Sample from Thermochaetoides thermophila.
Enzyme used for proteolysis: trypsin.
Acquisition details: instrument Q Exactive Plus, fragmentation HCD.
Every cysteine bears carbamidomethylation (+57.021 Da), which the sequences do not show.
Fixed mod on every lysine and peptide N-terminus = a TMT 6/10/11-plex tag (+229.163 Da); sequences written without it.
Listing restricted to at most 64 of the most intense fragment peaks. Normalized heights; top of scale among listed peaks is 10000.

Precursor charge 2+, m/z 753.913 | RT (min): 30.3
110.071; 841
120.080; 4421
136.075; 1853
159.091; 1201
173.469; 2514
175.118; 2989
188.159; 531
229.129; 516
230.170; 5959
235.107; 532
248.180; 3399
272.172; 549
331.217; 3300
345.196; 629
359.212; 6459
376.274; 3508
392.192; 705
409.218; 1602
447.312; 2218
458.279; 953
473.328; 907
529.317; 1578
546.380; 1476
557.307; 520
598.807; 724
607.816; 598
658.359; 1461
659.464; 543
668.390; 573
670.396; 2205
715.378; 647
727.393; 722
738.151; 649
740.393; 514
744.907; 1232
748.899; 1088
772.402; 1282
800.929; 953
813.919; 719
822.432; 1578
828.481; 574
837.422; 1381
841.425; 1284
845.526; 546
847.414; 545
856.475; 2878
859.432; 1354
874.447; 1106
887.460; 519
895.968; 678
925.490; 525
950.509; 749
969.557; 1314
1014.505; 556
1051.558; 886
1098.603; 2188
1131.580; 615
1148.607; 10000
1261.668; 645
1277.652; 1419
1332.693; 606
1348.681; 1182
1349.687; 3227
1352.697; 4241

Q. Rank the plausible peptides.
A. EPTLWLEYAR [near certain, 99%]

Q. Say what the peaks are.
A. 1148.607 y9 | 359.212 b1 | 230.170 intact tag | 331.217 a1 | 175.118 y1 | 856.475 b5 | 670.396 b4 | 1098.603 b7 | 136.075 imm. Y | 409.218 y3 | 529.317 a3 | 837.422 y6 | 969.557 b6 | 744.907 precursor-H2O 2+ | 159.091 imm. W | 1051.558 y8 | 950.509 y7 | 392.192 y3-NH3 | 1261.668 b8 | 1131.580 y9-NH3 | 1332.693 b9 | 828.481 a5 | 235.107 internal-YA | 557.307 b3 | 229.129 y2-NH3 | 740.393 internal-PTLWLE

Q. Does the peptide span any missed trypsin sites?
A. Missed sites: 0.

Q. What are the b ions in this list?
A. b1, b3, b4, b5, b6, b7, b8 and b9.

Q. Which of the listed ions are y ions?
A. y1, y3, y6, y7, y8 and y9.

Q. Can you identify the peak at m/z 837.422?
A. The annotation at m/z 837.422 is y6, which stands for the last 6 residues (WLEYAR), charge 1+.